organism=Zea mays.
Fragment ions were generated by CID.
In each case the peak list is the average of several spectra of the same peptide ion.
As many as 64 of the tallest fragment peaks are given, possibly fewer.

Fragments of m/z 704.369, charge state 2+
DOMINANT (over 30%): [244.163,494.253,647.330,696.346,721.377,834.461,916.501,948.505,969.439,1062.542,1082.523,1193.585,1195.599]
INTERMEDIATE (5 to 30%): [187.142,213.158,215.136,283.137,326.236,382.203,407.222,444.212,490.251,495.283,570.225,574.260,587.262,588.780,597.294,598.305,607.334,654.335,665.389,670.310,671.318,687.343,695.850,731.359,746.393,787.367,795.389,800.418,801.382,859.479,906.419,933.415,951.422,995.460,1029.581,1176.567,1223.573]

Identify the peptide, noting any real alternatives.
{"TIMNNLNLSYPK": "99%"}

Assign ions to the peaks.
187.142 a(2); 215.136 b(2); 244.163 y(2); 407.222 y(3); 494.253 y(4); 574.260 b(5); 588.780 y(10)-NH3++; 597.294 y(10)++; 607.334 y(5); 670.310 b(6)-NH3; 687.343 b(6); 695.850 p-NH3++; 721.377 y(6); 801.382 b(7); 834.461 y(7); 948.505 y(8); 1062.542 y(9); 1176.567 y(10)-NH3; 1193.585 y(10)

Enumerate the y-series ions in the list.
y2, y3, y4, y5, y6, y7, y8, y9 and y10.

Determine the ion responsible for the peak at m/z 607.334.
At m/z 607.334: y(5), corresponding to the last 5 residues (LSYPK), charge 1+.